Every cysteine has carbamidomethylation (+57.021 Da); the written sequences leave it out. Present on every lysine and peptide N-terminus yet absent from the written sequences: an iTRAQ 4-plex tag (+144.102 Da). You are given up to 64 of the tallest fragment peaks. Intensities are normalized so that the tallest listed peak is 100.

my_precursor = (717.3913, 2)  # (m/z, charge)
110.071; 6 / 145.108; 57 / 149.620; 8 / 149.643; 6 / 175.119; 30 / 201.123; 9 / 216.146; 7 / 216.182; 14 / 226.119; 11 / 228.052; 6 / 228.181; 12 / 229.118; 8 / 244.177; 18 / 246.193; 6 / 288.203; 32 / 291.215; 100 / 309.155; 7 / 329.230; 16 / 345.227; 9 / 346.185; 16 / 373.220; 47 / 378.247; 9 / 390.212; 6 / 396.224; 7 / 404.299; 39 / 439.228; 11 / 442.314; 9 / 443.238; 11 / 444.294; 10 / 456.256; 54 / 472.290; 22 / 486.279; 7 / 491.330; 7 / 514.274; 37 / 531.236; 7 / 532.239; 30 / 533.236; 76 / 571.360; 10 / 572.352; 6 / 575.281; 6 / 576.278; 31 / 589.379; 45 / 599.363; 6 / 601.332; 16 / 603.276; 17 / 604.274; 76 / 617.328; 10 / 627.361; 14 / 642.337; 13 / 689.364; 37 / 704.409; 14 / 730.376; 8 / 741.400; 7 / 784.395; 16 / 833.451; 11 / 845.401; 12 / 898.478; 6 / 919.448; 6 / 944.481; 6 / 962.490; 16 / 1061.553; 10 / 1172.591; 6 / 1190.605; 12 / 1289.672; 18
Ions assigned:
291.215	y1 +K
404.299	y2 +L
589.379	y4 +GQ
704.409	y5 +D
833.451	y6 +E
962.490	y7 +E
1061.553	y8 +V
1190.605	y9 +E
244.177	b1 +V
373.220	b2 +E
472.290	b3 +V
601.332	b4 +E
730.376	b5 +E
845.401	b6 +D
572.352	y4-NH3
944.481	y7-H2O
1172.591	y9-H2O
216.182	a1
345.227	a2
444.294	a3
145.108	whole tag
Top hit: VEVEEDGQLK (prob. 0.99)
Modified residues: only the fixed ones
Monoisotopic mass: 1432.7653 Da
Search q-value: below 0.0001

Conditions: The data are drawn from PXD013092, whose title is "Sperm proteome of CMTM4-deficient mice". Sample source (organism): Mus musculus. The sample: material: sperm; itraq mix: Cmtm4 knockout and wild type. Protein cleavage by trypsin. Instrument used: Q Exactive.